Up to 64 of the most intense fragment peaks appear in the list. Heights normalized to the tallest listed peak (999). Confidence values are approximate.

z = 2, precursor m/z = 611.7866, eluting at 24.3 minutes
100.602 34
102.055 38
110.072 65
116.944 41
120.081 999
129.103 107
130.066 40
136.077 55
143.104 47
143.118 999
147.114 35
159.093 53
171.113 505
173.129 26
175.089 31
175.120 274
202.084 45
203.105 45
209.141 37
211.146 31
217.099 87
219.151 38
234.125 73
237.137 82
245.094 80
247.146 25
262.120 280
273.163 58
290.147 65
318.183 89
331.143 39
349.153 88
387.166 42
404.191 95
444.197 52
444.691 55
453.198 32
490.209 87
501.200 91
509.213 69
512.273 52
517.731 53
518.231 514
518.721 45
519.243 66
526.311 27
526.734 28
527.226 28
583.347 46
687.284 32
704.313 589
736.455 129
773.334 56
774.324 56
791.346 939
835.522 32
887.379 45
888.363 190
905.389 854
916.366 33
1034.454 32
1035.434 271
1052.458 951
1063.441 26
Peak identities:
175.12	y1
290.15	y2
404.19	y3
518.23	y4
704.31	y5
791.35	y6
905.39	y7
453.20	y7++
1052.46	y8
526.73	y8++
171.11	b2
318.18	b3
387.17	y3-NH3
687.28	y5-NH3
773.33	y6-H2O
774.32	y6-NH3
887.38	y7-H2O
888.36	y7-NH3
444.20	y7-H2O++
1034.45	y8-H2O
1035.43	y8-NH3
517.73	y8-H2O++
143.12	a2
202.08	int(NS)
219.15	int(VF-CO)
234.13	int(FN-CO)
247.15	int(VF)
262.12	int(FN)
331.14	int(FNS-H2O)
349.15	int(FNS)
120.08	immonium F
159.09	immonium W
Peptide call: AVFNSWNNDR
Match confidence: high, 99%
PTMs: none; Theoretical neutral mass: 1221.5527 Da; Error: +4.9 ppm; Observed mass: 1221.559 Da; Residues whose order the peaks leave open: A1-V2

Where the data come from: The sample was taken from Desulfofundulus sp. TPOSR. Experimental condition: strain: TPOSR (DSM 110707); genome: GCF_011393055.1; material: cells; treatment: lactate (20 mM) as electron donor; time: mid-exponential phase. Proteins were proteolysed with trypsin. Instrument = Orbitrap Exploris 480; fragmentation = HCD.